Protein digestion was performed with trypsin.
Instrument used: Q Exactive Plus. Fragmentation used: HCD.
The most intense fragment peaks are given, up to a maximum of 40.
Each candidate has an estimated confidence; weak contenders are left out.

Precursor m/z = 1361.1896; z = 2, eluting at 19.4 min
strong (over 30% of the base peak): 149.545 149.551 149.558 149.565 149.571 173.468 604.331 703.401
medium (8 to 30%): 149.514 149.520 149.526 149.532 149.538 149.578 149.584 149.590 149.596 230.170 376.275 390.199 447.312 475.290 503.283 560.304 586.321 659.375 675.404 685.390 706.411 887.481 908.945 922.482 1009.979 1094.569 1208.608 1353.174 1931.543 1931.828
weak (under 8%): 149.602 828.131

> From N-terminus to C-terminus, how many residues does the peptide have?
21 residues.

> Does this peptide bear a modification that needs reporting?
Yes, specifically a TMT 6/10/11-plex tag on the N-terminus, carbamidomethylation on C1, carbamidomethylation on C18 and a TMT 6/10/11-plex tag on K21.

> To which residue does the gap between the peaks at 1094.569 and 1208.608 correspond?
Difference 114.039, in line with asparagine (N) (residue mass 114.043).

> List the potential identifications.
(+229.16)-C(+57.02)ITVPSPNESQANATTDC(+57.02)VAK(+229.16) - very likely

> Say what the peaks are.
376.28 y1; 447.31 y2; 706.41 y4; 922.48 y6; 1094.57 y8; 1208.61 y9; 1009.98 y17²⁺; 390.20 b1; 503.28 b2; 604.33 b3; 703.40 b4; 887.48 b6; 908.95 y15-H2O²⁺; 586.32 b3-H2O; 685.39 b4-H2O; 475.29 a2; 675.40 a4; 230.17 intact tag

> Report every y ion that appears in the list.
y1, y2, y4, y6, y8, y9 and y17.